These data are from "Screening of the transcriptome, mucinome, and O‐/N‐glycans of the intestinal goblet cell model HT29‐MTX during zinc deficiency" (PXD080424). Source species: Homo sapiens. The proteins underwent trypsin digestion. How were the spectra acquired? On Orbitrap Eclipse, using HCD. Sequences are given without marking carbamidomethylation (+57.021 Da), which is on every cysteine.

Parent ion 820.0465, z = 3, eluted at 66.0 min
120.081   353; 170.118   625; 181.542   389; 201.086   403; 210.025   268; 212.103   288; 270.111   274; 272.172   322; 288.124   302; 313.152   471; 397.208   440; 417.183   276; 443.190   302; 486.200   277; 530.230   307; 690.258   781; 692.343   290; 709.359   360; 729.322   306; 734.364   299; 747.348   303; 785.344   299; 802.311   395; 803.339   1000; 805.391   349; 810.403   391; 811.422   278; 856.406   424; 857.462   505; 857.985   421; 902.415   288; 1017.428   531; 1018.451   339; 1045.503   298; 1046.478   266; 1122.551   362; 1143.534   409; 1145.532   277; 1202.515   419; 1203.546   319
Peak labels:
* 120.08 = immonium F
* 201.09 = b2
* 212.10 = int. PN
* 270.11 = b3-H2O
* 288.12 = b3
* 313.15 = int. PNT
* 397.21 = int. PLAD
* 417.18 = b4-H2O
* 443.19 = y4
* 530.23 = y5
* 690.26 = y6
* 729.32 = b7-H2O
* 803.34 = y7
* 856.41 = y16++
* 902.42 = y8
* 1017.43 = y9
* 1143.53 = b11
* 1202.52 = y11
Peptide candidates:
1. AESFPNTPLADLGQDVICSHTEG 0.99
Modifications: only the fixed ones; Molecular formula: C104H160N28O39S; Error: +2.4 ppm; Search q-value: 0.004; From protein: Mucin-5AC (MUC5AC, P98088); Taxon: Homo sapiens; Measured neutral mass: 2457.118 Da; Order taken from the database: A1-E2, F4-T7, P8-D11, G13-Q14, H20-G23